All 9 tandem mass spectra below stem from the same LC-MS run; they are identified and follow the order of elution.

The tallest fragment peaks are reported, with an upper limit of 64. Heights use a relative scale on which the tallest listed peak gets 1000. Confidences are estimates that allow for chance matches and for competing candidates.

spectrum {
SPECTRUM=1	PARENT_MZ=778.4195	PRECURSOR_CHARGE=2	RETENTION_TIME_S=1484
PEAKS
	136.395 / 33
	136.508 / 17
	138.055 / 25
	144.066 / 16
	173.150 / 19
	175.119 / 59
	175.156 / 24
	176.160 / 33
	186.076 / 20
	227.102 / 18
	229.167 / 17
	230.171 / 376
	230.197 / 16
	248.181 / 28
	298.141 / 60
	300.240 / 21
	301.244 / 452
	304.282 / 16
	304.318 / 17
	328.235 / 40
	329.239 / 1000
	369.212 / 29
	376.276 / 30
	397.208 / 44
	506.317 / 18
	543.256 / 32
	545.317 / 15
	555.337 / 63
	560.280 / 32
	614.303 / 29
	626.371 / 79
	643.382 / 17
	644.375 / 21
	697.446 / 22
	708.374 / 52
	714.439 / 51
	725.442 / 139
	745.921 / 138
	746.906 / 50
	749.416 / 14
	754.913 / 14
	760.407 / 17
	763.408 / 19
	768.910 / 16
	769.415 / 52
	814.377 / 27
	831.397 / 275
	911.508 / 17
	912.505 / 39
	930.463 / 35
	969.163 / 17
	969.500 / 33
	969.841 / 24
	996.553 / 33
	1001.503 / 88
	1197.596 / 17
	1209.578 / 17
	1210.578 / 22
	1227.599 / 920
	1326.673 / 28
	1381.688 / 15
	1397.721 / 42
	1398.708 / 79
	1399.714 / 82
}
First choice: [+229.1629]-VPEAVPSSPGSGSR [high]
PTMs: a TMT 6/10/11-plex tag on the N-terminus; Formula: C63[13C]4H111N18[15N]O23; Monoisotopic mass: 1554.8205 Da; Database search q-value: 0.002
Peaks accounted for: 175.119: y(1); 227.102: int(PE); 230.171: cleaved tag; 298.141: int(PEA); 301.244: a(1); 329.239: b(1); 397.208: int(PEAV); 543.256: y(6)-NH3; 555.337: b(3); 560.280: y(6); 614.303: y(13)^2; 626.371: b(4); 697.446: a(5); 725.442: b(5); 769.415: precursor-H2O^2; 814.377: y(9)-NH3; 831.397: y(9); 930.463: y(10); 996.553: b(8); 1001.503: y(11); 1209.578: y(13)-H2O; 1210.578: y(13)-NH3; 1227.599: y(13)

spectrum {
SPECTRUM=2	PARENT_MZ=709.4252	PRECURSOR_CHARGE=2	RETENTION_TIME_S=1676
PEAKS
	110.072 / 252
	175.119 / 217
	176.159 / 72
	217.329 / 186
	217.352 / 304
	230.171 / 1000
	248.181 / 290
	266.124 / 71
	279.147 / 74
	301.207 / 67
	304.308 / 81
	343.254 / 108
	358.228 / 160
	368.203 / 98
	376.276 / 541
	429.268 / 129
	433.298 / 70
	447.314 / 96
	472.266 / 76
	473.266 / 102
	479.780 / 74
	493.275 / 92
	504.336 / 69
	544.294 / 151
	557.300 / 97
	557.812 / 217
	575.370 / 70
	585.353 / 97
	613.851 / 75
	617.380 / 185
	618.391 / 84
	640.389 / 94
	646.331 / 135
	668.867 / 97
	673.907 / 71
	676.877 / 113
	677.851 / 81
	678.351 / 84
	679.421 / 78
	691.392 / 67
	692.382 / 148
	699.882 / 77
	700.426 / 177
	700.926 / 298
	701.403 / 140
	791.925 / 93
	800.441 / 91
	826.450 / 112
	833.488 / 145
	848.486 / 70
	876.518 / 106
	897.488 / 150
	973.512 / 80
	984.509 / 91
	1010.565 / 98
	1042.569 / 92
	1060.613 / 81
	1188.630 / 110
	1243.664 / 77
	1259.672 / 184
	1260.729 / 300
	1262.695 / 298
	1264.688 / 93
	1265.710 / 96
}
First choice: [+229.1629]-QNISQLEK[+229.1629] [high]
PTMs: a TMT 6/10/11-plex tag on the N-terminus and a TMT 6/10/11-plex tag on K8; Formula: C56[13C]8H110N14[15N]2O19; Monoisotopic mass: 1416.8342 Da; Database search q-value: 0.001; Protein match: Macoilin (Maco1, Q4V7D3)
Peaks accounted for: 230.171: cleaved tag; 358.228: b(1); 376.276: y(1); 472.266: b(2); 585.353: b(3); 618.391: y(3); 800.441: b(5); 833.488: y(5); 1042.569: b(7); 1060.613: y(7)

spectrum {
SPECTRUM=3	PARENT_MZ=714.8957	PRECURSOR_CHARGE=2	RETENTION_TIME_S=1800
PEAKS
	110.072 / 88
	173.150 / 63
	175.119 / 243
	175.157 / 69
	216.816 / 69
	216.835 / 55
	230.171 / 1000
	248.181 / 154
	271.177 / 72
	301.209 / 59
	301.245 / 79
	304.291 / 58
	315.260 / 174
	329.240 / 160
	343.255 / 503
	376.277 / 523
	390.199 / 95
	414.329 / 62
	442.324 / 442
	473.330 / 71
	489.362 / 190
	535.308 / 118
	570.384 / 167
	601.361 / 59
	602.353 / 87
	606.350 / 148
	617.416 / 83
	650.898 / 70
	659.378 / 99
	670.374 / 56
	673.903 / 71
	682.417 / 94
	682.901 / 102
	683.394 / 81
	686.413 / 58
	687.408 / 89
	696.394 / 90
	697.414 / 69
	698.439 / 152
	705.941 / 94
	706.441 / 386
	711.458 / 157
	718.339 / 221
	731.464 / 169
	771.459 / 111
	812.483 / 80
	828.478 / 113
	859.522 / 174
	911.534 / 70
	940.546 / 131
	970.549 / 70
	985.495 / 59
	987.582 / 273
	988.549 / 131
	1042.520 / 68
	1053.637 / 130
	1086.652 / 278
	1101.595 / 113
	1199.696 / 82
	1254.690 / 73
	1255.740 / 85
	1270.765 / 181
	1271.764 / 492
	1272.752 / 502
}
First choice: [+229.1629]-C[+57.0215]QAEPVAGVLR [high]
PTMs: a TMT 6/10/11-plex tag on the N-terminus and carbamidomethylation on C1; Formula: C58[13C]4H106N17[15N]O18S; Monoisotopic mass: 1427.7758 Da; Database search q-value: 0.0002; Protein match: KN motif and ankyrin repeat domains 3 (Kank3, F7FCJ4)
Peaks accounted for: 175.119: y(1); 230.171: cleaved tag; 271.177: y(2)-NH3; 390.199: b(1); 711.458: y(7); 718.339: b(4); 911.534: y(9); 985.495: b(7); 1042.520: b(8); 1254.690: b(10)
Further peaks fit a co-eluting peptide: [+229.1629]-LVQQNQLK[+229.1629], 2+, precursor 714.95. Ions: 376.277: y(1); 442.324: b(2); 489.362: y(2); 570.384: b(3); 617.416: y(3); 698.439: b(4); 731.464: y(4); 812.483: b(5); 859.522: y(5); 940.546: b(6); 987.582: y(6); 1086.652: y(7)

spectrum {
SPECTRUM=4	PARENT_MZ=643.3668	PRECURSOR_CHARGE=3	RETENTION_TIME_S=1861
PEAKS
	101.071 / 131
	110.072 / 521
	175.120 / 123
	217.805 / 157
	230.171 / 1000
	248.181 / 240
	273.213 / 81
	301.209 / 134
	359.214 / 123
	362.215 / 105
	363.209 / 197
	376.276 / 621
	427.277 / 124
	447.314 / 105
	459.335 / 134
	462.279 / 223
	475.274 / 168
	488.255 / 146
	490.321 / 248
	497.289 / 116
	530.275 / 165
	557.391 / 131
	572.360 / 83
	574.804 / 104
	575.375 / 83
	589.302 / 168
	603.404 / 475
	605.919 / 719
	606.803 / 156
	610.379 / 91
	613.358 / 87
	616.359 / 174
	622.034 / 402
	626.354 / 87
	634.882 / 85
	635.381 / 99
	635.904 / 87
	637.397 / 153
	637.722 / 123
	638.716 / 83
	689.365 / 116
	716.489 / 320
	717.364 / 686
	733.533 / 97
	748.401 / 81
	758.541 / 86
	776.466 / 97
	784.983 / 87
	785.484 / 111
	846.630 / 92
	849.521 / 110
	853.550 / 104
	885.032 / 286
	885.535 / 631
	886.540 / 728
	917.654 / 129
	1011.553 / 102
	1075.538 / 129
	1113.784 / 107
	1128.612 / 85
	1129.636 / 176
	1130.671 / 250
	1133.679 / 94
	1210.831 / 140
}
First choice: [+229.1629]-AGM[+15.9949]ATAQAQHLLNK[+229.1629] [high]
PTMs: a TMT 6/10/11-plex tag on the N-terminus, oxidation on M3 and a TMT 6/10/11-plex tag on K14; Formula: C77[13C]8H144N22[15N]2O24S; Monoisotopic mass: 1927.0715 Da; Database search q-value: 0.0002; Protein match: Glutathione S-transferase kappa 1 (Gstk1, P24473)
Peaks accounted for: 101.071: imm Q; 110.072: imm H; 230.171: cleaved tag; 273.213: a(1); 301.209: b(1); 376.276: y(1); 427.277: y(5)^2; 490.321: y(2); 603.404: y(3); 606.803: b(10)^2; 622.034: precursor-CH4SO^3; 716.489: y(4); 853.550: y(5); 1075.538: b(9)
Further peaks fit a co-eluting peptide: [+229.1629]-EETQPPVALK[+229.1629]K[+229.1629], 3+, precursor 643.07. Ions: 488.255: b(2); 589.302: b(3); 717.364: b(4); 733.533: y(2); 917.654: y(4); 1113.784: y(6); 1210.831: y(7)

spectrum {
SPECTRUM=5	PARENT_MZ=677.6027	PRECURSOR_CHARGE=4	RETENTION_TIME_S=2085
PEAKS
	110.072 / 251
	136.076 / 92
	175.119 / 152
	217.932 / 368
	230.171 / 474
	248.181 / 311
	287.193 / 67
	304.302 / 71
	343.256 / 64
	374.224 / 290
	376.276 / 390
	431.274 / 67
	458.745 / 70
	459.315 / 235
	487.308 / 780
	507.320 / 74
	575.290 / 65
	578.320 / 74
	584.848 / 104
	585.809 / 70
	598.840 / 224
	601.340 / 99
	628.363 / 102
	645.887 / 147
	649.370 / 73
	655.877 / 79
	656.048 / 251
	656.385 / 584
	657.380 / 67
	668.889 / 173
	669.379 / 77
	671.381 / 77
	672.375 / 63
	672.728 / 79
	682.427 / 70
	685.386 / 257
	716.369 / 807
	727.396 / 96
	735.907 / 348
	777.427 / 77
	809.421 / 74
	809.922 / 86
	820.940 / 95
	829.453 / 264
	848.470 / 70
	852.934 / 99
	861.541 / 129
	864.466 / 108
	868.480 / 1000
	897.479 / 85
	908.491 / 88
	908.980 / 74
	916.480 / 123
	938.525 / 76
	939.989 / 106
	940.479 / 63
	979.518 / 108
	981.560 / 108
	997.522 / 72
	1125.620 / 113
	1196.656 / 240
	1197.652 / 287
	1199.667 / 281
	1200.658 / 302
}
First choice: [+229.1629]-LEEDISSSM[+15.9949]TNSTAASRPPVTLR [very high]
PTMs: a TMT 6/10/11-plex tag on the N-terminus and oxidation on M9; Formula: C109[13C]4H192N31[15N]O42S; Monoisotopic mass: 2706.3697 Da; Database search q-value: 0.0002; Protein match: Poly(rC) binding protein 2 (Pcbp2, A0A8I6AP00)
Peaks accounted for: 175.119: y(1); 230.171: cleaved tag; 343.256: b(1); 584.848: y(11)^2; 601.340: b(3); 628.363: y(12)^2; 682.427: y(6); 685.386: y(13)^2; 716.369: b(4); 727.396: y(14)-NH3^2; 735.907: y(14)^2; 777.427: y(15)-CH4SO^2; 809.421: y(15)^2; 809.922: y(15)^2 M+1; 820.940: y(16)-CH4SO^2; 829.453: b(5); 852.934: y(16)^2; 916.480: b(6)
Further peaks fit a co-eluting peptide: [+229.1629]-GSIPTYMK[+229.1629], 2+, precursor 677.90. Ions: 374.224: b(2); 376.276: y(1); 487.308: b(3); 507.320: y(2); 848.470: b(6); 868.480: y(5); 979.518: b(7); 981.560: y(6)

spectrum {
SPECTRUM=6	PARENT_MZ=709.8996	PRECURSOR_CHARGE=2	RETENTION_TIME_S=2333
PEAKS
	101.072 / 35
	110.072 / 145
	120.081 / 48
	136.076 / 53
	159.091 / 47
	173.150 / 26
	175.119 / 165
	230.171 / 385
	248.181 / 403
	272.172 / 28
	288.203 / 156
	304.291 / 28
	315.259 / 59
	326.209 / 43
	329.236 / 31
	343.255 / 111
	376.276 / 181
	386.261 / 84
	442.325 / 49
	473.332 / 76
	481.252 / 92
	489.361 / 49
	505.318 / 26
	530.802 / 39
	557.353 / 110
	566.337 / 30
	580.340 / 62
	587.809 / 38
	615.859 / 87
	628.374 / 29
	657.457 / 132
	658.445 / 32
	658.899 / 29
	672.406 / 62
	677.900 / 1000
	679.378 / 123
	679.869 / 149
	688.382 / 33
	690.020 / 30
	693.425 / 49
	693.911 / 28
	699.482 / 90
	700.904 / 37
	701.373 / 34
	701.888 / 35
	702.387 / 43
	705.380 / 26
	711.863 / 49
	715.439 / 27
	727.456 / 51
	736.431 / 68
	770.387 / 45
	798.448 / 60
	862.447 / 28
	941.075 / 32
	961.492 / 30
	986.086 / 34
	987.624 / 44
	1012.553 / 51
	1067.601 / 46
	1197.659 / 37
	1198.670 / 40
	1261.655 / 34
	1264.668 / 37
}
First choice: [+229.1629]-LVDAVM[+15.9949]GAEIR [high]
PTMs: a TMT 6/10/11-plex tag on the N-terminus and oxidation on M6; Formula: C58[13C]4H108N15[15N]O19S; Monoisotopic mass: 1417.7802 Da; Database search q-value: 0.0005; Protein match: Protein deacetylase HDAC6 (Hdac6, A0A8I6GM68)
Peaks accounted for: 175.119: y(1); 230.171: cleaved tag; 288.203: y(2); 315.259: a(1); 343.255: b(1); 442.325: b(2); 557.353: b(3); 677.900: precursor-CH4SO^2; 727.456: b(5); 798.448: y(8)-CH4SO; 862.447: y(8); 1067.601: b(9)-CH4SO

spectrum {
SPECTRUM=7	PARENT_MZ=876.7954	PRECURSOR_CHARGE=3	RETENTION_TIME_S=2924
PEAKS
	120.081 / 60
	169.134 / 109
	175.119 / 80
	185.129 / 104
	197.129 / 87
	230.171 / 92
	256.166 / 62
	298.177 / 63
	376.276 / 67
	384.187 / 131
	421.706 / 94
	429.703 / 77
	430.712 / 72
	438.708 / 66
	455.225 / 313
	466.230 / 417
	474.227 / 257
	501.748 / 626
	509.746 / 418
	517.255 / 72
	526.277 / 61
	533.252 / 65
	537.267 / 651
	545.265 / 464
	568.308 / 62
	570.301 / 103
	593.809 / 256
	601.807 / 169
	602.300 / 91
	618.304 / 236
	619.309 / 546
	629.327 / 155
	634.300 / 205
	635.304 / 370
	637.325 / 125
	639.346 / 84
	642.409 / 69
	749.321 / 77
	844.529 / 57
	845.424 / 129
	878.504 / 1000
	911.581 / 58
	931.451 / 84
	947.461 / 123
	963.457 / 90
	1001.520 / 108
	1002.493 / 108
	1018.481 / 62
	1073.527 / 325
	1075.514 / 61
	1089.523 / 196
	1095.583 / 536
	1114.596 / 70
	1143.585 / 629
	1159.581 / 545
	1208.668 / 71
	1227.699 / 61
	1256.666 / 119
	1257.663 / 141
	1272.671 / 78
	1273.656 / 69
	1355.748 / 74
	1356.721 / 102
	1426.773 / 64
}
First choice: [+229.1629]-NSGMPSGAAAIAVLPVTLDTPM[+15.9949]NR [very high]
PTMs: a TMT 6/10/11-plex tag on the N-terminus and oxidation on M22; Formula: C109[13C]4H191N30[15N]O36S2; Monoisotopic mass: 2627.3614 Da; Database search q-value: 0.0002; Protein match: Dihydropteridine reductase (Qdpr, P11348)
Peaks accounted for: 175.119: y(1); 230.171: cleaved tag; 256.166: int(AAI); 298.177: int(PVT); 384.187: int(PSGAA); 455.225: int(PSGAAA); 533.252: y(4); 570.301: y(5)-CH4SO; 619.309: b(4); 634.300: y(5); 749.321: y(6); 931.451: b(8); 963.457: y(8); 1002.493: b(9); 1073.527: b(10); 1095.583: y(10)-CH4SO; 1159.581: y(10); 1208.668: y(11)-CH4SO; 1257.663: b(12); 1272.671: y(11); 1356.721: b(13)

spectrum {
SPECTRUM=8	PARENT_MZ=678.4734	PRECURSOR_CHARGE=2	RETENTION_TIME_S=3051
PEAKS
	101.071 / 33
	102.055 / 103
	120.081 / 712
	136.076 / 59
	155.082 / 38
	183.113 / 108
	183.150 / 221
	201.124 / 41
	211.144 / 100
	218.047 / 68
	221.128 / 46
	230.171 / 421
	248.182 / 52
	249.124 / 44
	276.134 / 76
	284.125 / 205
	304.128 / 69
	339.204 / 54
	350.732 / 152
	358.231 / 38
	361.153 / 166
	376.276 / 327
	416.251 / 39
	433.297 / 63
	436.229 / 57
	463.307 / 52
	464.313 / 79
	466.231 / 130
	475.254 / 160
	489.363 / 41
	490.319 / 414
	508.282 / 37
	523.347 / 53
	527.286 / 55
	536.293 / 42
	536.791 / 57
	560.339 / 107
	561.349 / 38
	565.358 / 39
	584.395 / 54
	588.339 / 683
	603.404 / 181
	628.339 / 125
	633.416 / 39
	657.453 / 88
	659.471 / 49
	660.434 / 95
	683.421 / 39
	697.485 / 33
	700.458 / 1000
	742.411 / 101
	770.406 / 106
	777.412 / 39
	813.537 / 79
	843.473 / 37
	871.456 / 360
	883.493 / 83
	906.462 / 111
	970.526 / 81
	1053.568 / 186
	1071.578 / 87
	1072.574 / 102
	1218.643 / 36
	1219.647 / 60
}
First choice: [+229.1629]-QLLIGLLK[+229.1629] [high]
PTMs: a TMT 6/10/11-plex tag on the N-terminus and a TMT 6/10/11-plex tag on K8; Formula: C59[13C]8H120N12[15N]2O14; Monoisotopic mass: 1354.9318 Da; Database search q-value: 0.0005; Protein match: Syndetin (Vps50, F1LSG8)
Peaks accounted for: 101.071: imm Q; 230.171: cleaved tag; 358.231: b(1); 376.276: y(1); 489.363: y(2); 584.395: b(3); 659.471: y(4); 697.485: b(4)

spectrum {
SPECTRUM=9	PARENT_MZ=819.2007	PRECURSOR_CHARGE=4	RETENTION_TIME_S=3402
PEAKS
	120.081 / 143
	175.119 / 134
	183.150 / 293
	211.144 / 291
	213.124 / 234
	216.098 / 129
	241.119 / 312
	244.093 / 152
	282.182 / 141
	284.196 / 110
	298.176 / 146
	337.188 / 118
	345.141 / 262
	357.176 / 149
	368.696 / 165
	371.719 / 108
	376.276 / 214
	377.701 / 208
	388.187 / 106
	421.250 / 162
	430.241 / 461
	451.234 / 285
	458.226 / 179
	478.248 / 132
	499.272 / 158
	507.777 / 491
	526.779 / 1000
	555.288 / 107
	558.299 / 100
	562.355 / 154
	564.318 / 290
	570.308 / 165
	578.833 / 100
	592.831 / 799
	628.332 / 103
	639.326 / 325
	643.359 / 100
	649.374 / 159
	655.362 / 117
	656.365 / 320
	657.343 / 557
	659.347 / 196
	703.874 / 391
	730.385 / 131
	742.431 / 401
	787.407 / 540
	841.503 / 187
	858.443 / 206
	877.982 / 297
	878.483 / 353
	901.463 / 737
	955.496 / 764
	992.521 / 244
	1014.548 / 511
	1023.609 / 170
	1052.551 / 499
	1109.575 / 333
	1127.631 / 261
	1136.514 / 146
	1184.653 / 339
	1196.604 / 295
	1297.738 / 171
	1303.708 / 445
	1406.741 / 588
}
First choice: [+229.1629]-GPDASPFLLGLLTNELPLSGPPAGATQPSAR [very high]
PTMs: a TMT 6/10/11-plex tag on the N-terminus; Formula: C144[13C]4H238N37[15N]O45; Monoisotopic mass: 3272.7608 Da; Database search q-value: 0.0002; Protein match: Iron-sulfur cluster assembly factor IBA57, mitochondrial (Iba57, D4ADG2)
Peaks accounted for: 120.081: imm F; 175.119: y(1); 183.150: int(LP-CO); 211.144: int(LP); 216.098: int(TN); 244.093: int(NE); 284.196: int(LLG); 298.176: int(PLS); 345.141: int(TNE); 357.176: int(NEL); 430.241: y(4); 458.226: int(LTNE); 478.248: y(10)^2; 499.272: b(3); 526.779: y(11)^2; 555.288: y(12)^2; 558.299: y(5); 570.308: b(4); 639.326: b(5)-H2O; 657.343: b(5); 659.347: y(6); 703.874: y(15)^2; 730.385: y(7); 787.407: y(8); 858.443: y(9); 901.463: b(7); 955.496: y(10); 1014.548: b(8); 1052.551: y(11); 1109.575: y(12); 1127.631: b(9); 1184.653: b(10); 1196.604: y(13); 1297.738: b(11); 1406.741: y(15)

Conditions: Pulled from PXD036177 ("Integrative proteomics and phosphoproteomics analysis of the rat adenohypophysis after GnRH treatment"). The specimen is from Rattus norvegicus. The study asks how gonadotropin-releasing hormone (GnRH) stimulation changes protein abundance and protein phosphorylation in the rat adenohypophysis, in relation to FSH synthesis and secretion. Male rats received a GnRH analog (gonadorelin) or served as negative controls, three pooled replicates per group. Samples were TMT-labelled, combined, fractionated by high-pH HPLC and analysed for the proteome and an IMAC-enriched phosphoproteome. The sample: material: adenohypophysis; multiplexed conditions: negative control and GnRH (gonadorelin) treated. Enzyme: trypsin. Spectra were recorded on Q Exactive HF using HCD fragmentation.